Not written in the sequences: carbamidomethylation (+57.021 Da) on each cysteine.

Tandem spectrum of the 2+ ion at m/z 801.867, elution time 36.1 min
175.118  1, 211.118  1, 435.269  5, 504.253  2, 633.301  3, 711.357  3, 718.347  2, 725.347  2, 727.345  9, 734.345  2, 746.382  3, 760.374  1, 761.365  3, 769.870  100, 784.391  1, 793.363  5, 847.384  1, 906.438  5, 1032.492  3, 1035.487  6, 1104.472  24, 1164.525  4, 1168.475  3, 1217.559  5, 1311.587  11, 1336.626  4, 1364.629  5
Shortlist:
* ARFEELCM[Oxidation]DLFR: probable, 90%
Chemical formula: C69H107N19O21S2
Calculated mass: 1601.7330 Da
Share of listed intensity explained: 78%
Cleavages seen: 5 of 11
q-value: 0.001
Order not fixed by the main ion series: A1-E4, C7-D9, L10-F11
Fragment ions: {"y1": 175.118, "b2-NH3": 211.118, "y3": 435.269, "b4": 504.253, "b5": 633.301, "b6": 746.382, "precursor-CH4SO^2": 769.870, "precursor-NH3^2": 793.363, "y8-CH4SO": 1035.487, "b9-CH4SO": 1104.472, "y9-CH4SO": 1164.525, "b9": 1168.475, "b10-CH4SO": 1217.559, "b11-CH4SO": 1364.629}

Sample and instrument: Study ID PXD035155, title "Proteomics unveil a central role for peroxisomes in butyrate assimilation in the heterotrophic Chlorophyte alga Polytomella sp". Derived from Polytomella sp. SAG 198.80. Conditions of this sample: strain: SAG 198.80; material: cells; medium: HAP medium with acetate (1 gC/L); time: exponential growth phase. Protease used: trypsin. Acquired on Q Exactive HF.